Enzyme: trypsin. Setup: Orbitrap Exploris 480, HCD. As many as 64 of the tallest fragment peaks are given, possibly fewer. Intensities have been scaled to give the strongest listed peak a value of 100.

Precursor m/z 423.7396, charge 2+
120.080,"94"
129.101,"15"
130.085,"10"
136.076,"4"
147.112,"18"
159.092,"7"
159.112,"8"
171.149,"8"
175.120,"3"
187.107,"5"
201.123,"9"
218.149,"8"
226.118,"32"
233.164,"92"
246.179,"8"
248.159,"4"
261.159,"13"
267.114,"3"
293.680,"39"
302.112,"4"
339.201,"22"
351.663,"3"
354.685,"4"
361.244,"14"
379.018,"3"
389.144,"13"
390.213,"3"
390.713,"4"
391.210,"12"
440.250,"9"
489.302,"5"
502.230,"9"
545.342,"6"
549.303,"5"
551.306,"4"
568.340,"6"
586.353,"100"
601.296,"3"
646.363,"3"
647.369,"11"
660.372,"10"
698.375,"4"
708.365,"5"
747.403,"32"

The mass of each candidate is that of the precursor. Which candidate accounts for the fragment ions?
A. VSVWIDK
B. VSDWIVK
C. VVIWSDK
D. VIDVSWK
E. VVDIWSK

B, that is, VSDWIVK. b and y ions that find a matching peak: 4 for A, 7 for B, 2 for C, 2 for D and 2 for E.

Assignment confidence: fairly confident, 95%
Peak labels: 129.101 -> y1-H2O+; 130.085 -> y1-NH3+; 147.112 -> y1+; 159.092 -> imm. W; 159.112 -> a2+; 187.107 -> b2+; 246.179 -> y2+; 545.342 -> y4+; 601.296 -> b5+; 660.372 -> y5+; 747.403 -> y6+